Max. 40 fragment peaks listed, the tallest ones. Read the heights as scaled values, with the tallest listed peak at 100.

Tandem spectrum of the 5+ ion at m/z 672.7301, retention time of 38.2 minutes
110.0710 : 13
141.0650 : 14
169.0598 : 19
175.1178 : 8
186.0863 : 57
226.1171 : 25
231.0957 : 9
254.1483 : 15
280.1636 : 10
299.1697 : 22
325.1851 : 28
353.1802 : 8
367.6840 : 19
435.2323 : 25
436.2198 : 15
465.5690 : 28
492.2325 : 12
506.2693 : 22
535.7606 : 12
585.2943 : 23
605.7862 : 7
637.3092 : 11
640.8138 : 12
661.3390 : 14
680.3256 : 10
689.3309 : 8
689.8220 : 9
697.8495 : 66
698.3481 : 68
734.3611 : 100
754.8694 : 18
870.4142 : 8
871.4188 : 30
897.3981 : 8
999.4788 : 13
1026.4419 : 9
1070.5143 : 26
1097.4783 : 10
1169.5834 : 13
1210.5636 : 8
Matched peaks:
| m/z | ion |
|---|---|
| 175.1178 | y1+ +R |
| 435.2323 | y3+ +PY |
| 506.2693 | y4+ +A |
| 637.3092 | y5+ +M |
| 734.3611 | y6+ +P |
| 367.6840 | y6++ |
| 871.4188 | y7+ +H |
| 999.4788 | y8+ +Q |
| 1070.5143 | y9+ +A |
| 535.7606 | y9++ |
| 1169.5834 | y10+ +V |
| 585.2943 | y10++ |
| 697.8495 | y12++ +PQ |
| 465.5690 | y12+++ |
| 186.0863 | b2+ +AN |
| 299.1697 | b3+ +L |
| 640.8138 | b12++ |
| 754.8694 | b14++ +DL |
| 169.0598 | b2-NH3+ |
| 353.1802 | b4-NH3+ |
| 226.1171 | int. PQ |
| 231.0957 | int. TE |
| 325.1851 | int. PQV |
| 661.3390 | int. PQVAQH |
| 110.0710 | imm H |
| 698.3481 | y12++ isotope |
First choice: ANLAEIQHQSTSDLLTENPQVAQHPMAPYR
How sure: 90%
Mods: none; Calculated monoisotopic mass: 3358.6364 Da; Error: -6.6 ppm; Intensity explained: 83%; Bonds covered: 14 of 29; Protein match: RIB43A-like with coiled-coils protein 1 (RIBC1, Q8N443); Position in protein: 239-268; Neutral mass: 3358.614 Da; Residues the ladder does not order: A1-N2, A4-S12, D13-L14, L15-N18, P19-Q20, P28-Y29

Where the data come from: Taxonomy: Homo sapiens. The proteins had been digested by trypsin. Fragment ions were generated by HCD.